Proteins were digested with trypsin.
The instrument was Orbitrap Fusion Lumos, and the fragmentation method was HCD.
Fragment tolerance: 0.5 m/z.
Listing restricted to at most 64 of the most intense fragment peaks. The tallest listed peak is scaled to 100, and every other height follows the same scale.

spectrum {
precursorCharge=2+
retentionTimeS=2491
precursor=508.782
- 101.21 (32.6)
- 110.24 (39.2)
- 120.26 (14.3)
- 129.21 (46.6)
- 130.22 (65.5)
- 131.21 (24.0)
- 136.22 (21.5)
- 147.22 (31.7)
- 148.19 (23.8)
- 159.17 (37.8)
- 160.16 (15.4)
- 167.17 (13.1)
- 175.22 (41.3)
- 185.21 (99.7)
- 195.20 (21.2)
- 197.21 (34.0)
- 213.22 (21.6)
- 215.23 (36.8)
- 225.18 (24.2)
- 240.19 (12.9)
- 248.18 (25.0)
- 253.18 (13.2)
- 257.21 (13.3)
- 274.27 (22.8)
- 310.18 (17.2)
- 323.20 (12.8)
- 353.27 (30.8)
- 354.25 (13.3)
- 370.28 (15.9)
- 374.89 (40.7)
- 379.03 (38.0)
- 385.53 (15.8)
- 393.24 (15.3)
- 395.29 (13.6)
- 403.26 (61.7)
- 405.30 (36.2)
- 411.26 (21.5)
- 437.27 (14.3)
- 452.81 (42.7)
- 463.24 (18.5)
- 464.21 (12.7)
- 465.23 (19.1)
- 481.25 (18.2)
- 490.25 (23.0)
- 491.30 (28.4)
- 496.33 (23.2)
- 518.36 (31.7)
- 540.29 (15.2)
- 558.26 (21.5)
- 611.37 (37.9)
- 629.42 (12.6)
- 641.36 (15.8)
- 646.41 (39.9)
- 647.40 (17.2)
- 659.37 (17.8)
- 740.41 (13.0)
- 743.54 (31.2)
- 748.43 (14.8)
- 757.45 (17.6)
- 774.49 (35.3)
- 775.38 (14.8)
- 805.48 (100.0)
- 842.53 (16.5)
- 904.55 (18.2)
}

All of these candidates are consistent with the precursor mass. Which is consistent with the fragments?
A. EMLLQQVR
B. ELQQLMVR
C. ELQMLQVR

Answer: B

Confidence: very strong
Annotation: [(175.22, "y1"), (215.23, "a2"), (225.18, "b2-H2O"), (257.21, "y2-NH3"), (274.27, "y2"), (353.27, "b3-H2O"), (405.30, "y3"), (481.25, "b4-H2O"), (518.36, "y4"), (629.42, "y5-NH3"), (646.41, "y5"), (647.40, "y5 M+1"), (743.54, "b6"), (757.45, "y6-NH3"), (774.49, "y6"), (775.38, "y6 M+1"), (842.53, "b7")]